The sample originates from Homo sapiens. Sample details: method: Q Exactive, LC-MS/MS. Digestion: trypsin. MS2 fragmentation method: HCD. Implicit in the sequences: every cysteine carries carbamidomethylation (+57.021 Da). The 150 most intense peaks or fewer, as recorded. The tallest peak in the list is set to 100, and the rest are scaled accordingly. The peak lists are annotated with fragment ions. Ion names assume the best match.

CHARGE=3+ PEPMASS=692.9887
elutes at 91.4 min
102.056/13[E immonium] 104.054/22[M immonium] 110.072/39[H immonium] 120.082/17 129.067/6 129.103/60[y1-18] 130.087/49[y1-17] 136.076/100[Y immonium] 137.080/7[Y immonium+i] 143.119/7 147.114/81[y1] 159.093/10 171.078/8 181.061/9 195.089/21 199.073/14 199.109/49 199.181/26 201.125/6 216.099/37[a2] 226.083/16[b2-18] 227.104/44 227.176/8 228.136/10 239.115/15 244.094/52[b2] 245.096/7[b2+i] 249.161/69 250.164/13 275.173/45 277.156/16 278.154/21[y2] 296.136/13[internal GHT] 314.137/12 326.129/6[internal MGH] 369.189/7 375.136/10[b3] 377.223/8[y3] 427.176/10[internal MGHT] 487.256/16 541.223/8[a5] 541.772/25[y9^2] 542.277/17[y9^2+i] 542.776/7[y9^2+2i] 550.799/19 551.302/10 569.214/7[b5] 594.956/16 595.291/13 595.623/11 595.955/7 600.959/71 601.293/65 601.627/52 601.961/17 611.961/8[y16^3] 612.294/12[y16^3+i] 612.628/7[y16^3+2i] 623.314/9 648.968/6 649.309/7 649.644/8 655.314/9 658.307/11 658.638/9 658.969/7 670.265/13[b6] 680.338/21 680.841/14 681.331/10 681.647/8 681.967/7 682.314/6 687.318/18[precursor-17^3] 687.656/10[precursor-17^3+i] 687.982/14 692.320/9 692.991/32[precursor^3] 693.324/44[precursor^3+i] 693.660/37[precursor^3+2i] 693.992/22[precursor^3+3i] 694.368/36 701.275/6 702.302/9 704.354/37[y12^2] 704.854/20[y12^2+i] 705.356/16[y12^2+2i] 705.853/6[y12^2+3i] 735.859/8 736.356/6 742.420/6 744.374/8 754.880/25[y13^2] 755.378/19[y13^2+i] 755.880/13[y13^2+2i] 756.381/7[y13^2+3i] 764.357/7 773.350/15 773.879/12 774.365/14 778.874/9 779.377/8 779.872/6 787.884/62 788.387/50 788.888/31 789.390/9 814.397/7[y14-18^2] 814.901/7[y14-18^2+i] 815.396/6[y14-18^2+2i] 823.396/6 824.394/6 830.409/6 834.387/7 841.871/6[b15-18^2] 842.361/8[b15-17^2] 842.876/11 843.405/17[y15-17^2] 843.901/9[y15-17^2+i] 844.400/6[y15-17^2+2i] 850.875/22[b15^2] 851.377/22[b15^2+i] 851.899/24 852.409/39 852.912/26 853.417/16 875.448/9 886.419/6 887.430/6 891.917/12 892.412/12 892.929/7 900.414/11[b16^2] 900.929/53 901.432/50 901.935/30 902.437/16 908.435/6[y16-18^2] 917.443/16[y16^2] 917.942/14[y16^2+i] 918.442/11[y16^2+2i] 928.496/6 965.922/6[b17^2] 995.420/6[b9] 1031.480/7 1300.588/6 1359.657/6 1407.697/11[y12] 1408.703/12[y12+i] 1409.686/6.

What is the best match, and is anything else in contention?
NEMGHTPLDYAREGEVMK
Match probability: 90%
Runners-up: n/a